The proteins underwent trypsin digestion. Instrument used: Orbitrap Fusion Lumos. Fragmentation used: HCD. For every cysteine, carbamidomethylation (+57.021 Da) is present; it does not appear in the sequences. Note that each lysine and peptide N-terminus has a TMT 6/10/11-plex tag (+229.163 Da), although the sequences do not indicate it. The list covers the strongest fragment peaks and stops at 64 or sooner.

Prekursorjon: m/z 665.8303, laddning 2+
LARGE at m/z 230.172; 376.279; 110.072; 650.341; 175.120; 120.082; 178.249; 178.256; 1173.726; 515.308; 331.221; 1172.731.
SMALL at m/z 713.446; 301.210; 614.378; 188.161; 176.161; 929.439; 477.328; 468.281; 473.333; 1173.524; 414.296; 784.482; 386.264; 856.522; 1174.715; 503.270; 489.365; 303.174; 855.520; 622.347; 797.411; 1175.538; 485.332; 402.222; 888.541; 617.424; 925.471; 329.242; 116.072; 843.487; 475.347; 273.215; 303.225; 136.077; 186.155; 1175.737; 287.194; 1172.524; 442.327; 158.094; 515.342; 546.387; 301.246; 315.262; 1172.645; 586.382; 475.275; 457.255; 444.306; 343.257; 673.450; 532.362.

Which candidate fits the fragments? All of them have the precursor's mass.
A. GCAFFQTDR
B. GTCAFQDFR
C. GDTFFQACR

Choose C, GDTFFQACR.

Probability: 0.99
Peak labels: 120.082 [immonium F], 158.094 [y(1)-NH3], 175.120 [y(1)], 230.172 [intact tag], 287.194 [b(1)], 402.222 [b(2)], 475.275 [a(3)], 503.270 [b(3)], 622.347 [a(4)], 650.341 [b(4)], 797.411 [b(5)], 925.471 [b(6)], 929.439 [y(7)]